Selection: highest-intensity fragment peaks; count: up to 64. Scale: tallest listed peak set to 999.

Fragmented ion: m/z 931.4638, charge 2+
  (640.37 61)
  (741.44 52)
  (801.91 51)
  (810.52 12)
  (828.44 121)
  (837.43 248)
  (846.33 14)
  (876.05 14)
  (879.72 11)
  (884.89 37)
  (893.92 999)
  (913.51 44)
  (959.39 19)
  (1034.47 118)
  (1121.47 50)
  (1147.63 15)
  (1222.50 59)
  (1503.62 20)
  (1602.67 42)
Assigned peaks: y11 at 1034.47; y12 at 1121.47; y13 at 1222.50; b7 at 640.37; b8 at 741.44; b9 at 828.44; b16 at 1503.62; b17 at 1602.67
Possible peptides:
#1 ASPPSTVTSPSGSM[+15.9949]SLVAIG 90%
Mods: oxidation on M14; Elemental formula: C78H132N20O30S; Bond coverage: 5 of 19; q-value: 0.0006; Residues the ladder does not order: A1-V7, P10-L16, A18-G20

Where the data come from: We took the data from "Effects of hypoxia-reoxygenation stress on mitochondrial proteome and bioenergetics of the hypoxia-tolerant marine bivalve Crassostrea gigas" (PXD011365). Source organism: Magallana gigas. Sample details: material: gill mitochondria. Proteolytic enzyme: trypsin. Fragmentation | CID. Fragment m/z values are accurate only to about 0.5.